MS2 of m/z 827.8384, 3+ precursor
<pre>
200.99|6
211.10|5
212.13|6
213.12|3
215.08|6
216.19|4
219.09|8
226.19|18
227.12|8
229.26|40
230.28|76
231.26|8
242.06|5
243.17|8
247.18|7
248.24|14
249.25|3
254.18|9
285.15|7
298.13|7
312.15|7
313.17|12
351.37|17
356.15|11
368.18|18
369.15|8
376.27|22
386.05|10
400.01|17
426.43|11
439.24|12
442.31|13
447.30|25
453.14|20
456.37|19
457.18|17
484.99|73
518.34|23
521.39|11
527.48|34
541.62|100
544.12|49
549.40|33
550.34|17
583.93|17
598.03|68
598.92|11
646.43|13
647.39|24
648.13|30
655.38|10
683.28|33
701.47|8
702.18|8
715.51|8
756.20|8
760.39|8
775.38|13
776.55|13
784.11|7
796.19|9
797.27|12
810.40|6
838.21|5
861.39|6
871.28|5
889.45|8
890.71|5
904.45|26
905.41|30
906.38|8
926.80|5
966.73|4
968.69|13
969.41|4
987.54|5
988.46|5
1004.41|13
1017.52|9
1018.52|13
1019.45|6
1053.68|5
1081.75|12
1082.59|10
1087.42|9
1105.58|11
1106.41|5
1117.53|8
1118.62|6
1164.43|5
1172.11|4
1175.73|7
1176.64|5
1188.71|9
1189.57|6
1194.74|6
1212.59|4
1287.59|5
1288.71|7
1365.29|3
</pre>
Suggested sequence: (tmt)-K(tmt)NPLGLIVALDENQAAK(tmt) (99%)
Mods: a TMT 6/10/11-plex tag on the N-terminus, a TMT 6/10/11-plex tag on K1 and a TMT 6/10/11-plex tag on K17; Formula: C103[13C]12H196N25[15N]3O31; Monoisotopic mass: 2480.4935 Da; Precursor mass error: -0.0 ppm; Explained intensity: 40%; Backbone bonds with an ion: 15 of 16; Protein match: Sucrase-isomaltase, intestinal (Sis, F8VQM5)
Fragment ions:
b6^2: 541.62
b5^2: 484.99
b7^2: 598.03
b9^2: 683.28
y2: 447.30
b8^2: 647.39
y3: 518.34
y1: 376.27
b4^2: 456.37
b2^2: 351.37
b3^2: 400.01
b15^2: 1018.52
y4: 646.43
y7: 1004.41
b5: 968.69
b11^2: 797.27
b6: 1081.75
b6 13C: 1082.59
y9: 1188.71
y5: 760.39
b2: 701.47
y8: 1117.53
y6: 889.45
y8 13C: 1118.62
b7: 1194.74
y9 13C: 1189.57
y7-NH3: 987.54
y10: 1287.59

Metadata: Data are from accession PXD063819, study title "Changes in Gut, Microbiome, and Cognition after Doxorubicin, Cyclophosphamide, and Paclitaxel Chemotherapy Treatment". Species of origin: Mus musculus. Digested with trypsin. Acquisition instrument: Orbitrap Eclipse. The fragment scans are low resolution (about ±0.5 m/z).